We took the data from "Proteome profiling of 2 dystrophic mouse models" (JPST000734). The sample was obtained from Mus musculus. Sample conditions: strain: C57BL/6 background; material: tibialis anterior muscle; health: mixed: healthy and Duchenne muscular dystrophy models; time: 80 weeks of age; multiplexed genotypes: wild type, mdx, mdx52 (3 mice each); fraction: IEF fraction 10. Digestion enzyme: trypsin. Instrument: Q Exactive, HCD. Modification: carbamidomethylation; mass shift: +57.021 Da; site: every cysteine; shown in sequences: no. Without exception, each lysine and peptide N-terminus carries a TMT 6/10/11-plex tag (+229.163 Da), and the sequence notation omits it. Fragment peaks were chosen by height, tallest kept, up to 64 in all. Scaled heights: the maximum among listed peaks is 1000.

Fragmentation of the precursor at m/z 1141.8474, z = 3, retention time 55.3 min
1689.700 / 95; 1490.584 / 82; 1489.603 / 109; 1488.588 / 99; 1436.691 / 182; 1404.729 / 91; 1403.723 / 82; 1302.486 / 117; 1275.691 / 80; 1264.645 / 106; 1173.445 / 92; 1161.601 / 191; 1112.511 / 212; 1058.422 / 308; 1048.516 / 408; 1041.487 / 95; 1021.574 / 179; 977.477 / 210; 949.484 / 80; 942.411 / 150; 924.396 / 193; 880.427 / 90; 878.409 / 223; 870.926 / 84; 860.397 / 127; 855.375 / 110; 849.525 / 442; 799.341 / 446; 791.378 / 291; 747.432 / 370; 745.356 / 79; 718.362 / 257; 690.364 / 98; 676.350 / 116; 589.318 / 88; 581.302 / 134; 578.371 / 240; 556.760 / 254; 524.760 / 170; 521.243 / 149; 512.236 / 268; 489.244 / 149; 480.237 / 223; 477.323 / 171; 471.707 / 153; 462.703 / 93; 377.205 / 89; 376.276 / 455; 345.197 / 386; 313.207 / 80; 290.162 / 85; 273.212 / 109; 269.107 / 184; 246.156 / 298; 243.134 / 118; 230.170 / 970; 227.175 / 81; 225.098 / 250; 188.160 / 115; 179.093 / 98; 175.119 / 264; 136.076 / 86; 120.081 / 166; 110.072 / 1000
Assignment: M(ox)SFEDSVAILEMHSLSVEDSGDYTCEAR, highly likely
Molecular formula: C140[13C]4H224N35[15N]O54S3
Bond coverage: 11 of 27
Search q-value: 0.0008
Source protein: Titin (Ttn, A2ASS6)
Location: 8242-8269
Peak identities: 175.119 y1 +R; 246.156 y2 +A; 799.341 y6; 1058.422 y9 +SGD; 1173.445 y10 +D; 1302.486 y11 +E; 1488.588 y13 +SV; 377.205 b1 +M(ox); 855.375 b5; 942.411 b6 +S; 1112.511 b8 +VA; 676.350 b4-CH4SO; 791.378 b5-CH4SO; 878.409 b6-CH4SO; 924.396 b6-H2O; 977.477 b7-CH4SO; 1048.516 b8-CH4SO; 1161.601 b9-CH4SO; 1403.723 b11-CH4SO; 110.072 imm H; 120.081 imm F; 136.076 imm Y; 230.170 intact tag; 1404.729 b11-CH4SO 13C; 1489.603 y13 13C